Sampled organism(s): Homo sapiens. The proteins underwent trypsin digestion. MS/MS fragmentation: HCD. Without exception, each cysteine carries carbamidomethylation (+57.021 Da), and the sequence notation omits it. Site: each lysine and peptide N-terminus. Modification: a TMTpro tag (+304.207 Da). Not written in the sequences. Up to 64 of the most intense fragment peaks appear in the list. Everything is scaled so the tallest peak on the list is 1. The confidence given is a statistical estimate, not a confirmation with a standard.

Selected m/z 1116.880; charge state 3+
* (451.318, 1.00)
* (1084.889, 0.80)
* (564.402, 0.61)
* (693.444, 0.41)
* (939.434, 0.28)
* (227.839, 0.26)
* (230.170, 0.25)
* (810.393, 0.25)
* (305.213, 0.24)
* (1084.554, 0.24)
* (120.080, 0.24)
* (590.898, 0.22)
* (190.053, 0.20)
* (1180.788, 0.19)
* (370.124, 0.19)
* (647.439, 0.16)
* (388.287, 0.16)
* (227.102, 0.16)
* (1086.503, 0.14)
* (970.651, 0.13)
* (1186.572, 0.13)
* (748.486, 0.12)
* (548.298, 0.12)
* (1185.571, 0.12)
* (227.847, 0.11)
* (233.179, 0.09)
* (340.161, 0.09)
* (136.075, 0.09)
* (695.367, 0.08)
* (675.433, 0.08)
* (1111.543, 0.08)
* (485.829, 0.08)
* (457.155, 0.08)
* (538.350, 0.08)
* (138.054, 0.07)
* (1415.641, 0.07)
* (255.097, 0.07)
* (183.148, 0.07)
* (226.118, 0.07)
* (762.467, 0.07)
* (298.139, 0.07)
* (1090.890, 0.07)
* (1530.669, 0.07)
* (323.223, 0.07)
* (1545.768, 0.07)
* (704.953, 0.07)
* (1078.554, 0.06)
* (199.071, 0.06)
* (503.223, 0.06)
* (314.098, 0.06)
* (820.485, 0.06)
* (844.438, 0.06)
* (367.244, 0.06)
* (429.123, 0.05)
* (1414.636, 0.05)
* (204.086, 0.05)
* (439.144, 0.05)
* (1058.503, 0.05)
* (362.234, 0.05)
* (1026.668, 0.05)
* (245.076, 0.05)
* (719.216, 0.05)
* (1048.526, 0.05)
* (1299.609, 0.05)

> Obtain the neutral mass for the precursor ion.
With 1.00728 as the proton mass, (m/z − 1.00728) × 3 = 3347.618 Da.

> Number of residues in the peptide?
A total of 21 residues.

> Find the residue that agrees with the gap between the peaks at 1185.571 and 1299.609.
Measured gap 114.038 versus residue mass 114.043: a match to asparagine (N).

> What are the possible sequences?
GGEFDEFVNDDT[Phospho]DDDLPISKK (prob. 99%)

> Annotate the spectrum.
120.080 [Imm-F], 305.213 [whole tag], 362.234 [b1], 451.318 [y1], 485.829 [y3++], 548.298 [b3], 590.898 [y5++], 647.439 [y6++], 695.367 [b4], 704.953 [y7++], 762.467 [y8++], 810.393 [b5], 939.434 [b6], 970.651 [y3], 1058.503 [a7], 1086.503 [b7], 1180.788 [y5], 1185.571 [b8], 1186.572 [b8 isotope], 1299.609 [b9], 1414.636 [b10], 1415.641 [b10 isotope]

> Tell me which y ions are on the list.
y1, y3, y5, y6, y7 and y8.

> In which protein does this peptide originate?
RNA polymerase-associated protein CTR9 homolog (CTR9, Q6PD62), residues 914 to 934.